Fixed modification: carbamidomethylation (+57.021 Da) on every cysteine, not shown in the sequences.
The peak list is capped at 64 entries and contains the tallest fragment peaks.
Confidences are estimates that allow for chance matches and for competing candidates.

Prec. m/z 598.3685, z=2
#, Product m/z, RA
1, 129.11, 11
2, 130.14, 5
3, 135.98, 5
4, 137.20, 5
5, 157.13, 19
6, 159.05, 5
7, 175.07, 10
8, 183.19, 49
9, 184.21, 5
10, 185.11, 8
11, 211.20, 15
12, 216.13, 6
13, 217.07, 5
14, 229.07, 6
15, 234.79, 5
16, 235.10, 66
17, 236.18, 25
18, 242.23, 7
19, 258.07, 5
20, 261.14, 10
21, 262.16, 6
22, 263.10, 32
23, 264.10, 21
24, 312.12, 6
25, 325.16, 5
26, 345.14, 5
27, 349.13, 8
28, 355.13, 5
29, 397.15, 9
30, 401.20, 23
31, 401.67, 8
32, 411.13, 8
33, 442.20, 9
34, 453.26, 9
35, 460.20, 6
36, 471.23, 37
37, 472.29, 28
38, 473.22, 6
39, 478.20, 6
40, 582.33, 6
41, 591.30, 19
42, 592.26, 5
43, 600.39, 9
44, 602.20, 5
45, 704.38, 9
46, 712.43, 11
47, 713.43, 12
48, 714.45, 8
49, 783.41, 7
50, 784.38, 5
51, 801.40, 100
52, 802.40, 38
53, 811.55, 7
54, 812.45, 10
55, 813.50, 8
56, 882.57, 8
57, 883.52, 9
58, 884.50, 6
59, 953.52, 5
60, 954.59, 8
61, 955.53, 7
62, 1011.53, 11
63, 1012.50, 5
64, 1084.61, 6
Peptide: AIPIPILETTK
Estimated probability: 0.99
Mods: none; Chemical formula: C56H98N12O16; Calculated mass: 1194.7224 Da; Bond coverage: 6 of 10; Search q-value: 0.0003; Protein match: Band 7 protein (Tery_0314, Q119N4); Organism: Trichodesmium erythraeum; Neutral mass: 1194.722 Da; Order taken from the database: A1-I2, P3-I4, T9-K11
Ions assigned: 349.13: y3, 478.20: y4, 591.30: y5, 704.38: y6, 801.40: y7, 401.20: y7++, 1011.53: y9, 185.11: b2, 129.11: y1-H2O, 460.20: y4-H2O, 783.41: y7-H2O, 157.13: a2, 592.26: y5 13C, 802.40: y7 13C, 1012.50: y9 13C

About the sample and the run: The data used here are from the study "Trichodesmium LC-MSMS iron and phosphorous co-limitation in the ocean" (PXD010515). The origin of the sample is Trichodesmium erythraeum IMS101. Conditions of this sample: strain: IMS101. The protease used was trypsin. The mass spectrometer was Orbitrap Fusion. Low-resolution MS/MS; allow 0.5 m/z on fragment masses.